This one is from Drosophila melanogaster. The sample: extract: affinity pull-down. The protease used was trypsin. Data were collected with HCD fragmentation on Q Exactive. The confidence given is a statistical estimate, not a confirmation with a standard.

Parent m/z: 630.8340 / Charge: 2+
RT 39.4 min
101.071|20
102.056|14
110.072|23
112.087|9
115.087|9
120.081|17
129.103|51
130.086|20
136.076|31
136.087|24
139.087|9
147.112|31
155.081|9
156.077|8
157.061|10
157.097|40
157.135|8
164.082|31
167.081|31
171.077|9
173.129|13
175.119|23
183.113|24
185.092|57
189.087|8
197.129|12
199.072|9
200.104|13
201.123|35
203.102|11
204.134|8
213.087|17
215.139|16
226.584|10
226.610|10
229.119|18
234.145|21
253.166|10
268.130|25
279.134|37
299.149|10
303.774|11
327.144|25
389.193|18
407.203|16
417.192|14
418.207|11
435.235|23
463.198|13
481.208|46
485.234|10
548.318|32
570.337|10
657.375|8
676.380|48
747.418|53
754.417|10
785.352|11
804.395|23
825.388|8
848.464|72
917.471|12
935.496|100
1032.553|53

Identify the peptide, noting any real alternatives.
IDPSTAQIRPY, probability 99%

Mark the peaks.
279.134 → y_2 +PY
435.235 → y_3 +R
548.318 → y_4 +I
676.380 → y_5 +Q
747.418 → y_6 +A
848.464 → y_7 +T
935.496 → y_8 +S
1032.553 → y_9 +P
229.119 → b_2 +ID
418.207 → y_3-17
201.123 → a_2
485.234 → int PSTAQ
101.071 → Q immonium
112.087 → R-17 immonium
136.076 → Y immonium